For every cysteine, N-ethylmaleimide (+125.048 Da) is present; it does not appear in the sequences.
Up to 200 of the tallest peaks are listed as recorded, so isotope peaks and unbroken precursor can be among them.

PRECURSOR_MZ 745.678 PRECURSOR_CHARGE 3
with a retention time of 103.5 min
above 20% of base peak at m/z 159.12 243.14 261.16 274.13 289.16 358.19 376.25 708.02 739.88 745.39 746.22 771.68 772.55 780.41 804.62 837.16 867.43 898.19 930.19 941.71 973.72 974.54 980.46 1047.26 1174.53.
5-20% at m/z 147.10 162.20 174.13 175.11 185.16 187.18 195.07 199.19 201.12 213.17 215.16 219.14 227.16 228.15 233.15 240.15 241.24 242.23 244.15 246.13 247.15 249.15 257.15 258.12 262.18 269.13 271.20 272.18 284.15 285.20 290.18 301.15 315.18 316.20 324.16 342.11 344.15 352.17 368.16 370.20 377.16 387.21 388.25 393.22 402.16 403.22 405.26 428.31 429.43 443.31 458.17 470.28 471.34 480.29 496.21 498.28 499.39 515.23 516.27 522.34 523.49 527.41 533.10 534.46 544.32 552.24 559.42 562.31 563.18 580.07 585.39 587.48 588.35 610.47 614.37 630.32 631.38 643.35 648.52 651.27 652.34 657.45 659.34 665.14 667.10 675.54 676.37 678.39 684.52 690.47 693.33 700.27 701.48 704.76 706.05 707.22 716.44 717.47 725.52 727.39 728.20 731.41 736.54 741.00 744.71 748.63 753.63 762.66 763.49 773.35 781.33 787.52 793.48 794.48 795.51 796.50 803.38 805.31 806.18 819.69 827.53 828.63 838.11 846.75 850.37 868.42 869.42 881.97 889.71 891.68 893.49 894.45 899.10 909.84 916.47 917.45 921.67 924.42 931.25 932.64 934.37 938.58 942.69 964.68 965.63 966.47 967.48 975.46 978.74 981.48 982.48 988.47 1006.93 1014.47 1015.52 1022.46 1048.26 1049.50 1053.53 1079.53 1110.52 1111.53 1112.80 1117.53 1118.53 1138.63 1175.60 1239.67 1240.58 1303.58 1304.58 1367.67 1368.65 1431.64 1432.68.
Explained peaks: 175.11 -> y1 +R, 246.13 -> y2 +A, 393.22 -> y3 +M[Oxidation], 522.34 -> y4 +E, 651.27 -> y5 +E, 780.41 -> y6 +E, 867.43 -> y7 +S, 980.46 -> y8 +L, 1117.53 -> y9 +H, 1174.53 -> y10 +G, 1303.58 -> y11 +E, 1431.64 -> y12 +Q, 716.44 -> y12++, 837.16 -> y14++ +LQ, 930.19 -> y15++ +W, 973.72 -> y16++ +S, 1047.26 -> y17++ +F, 804.62 -> b6, 376.25 -> y3-NH3, 850.37 -> y7-NH3, 739.88 -> p-H2O+++, 159.12 -> Imm-W, 781.33 -> y6 M+1, 868.42 -> y7 M+1, 981.48 -> y8 M+1, 1175.60 -> y10 M+1, 1304.58 -> y11 M+1, 1432.68 -> y12 M+1
ID: [Carbamyl]-VFSWLQQEGHLSEEEM[Oxidation]AR
Confidence: 80%
Close rivals: none

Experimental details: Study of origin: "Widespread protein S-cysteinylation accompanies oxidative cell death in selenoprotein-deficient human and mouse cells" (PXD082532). Species in the dataset: Homo sapiens and Mus musculus. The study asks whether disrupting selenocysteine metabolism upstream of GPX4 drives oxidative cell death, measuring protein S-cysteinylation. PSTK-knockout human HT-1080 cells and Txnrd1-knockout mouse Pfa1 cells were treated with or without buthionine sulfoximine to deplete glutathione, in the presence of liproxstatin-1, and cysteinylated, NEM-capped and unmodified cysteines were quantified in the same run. Sample details: extract: in-gel tryptic digest. Cleaved with trypsin. Run on Orbitrap Fusion Lumos, fragmented with HCD. Fragment m/z values are accurate only to about 0.5.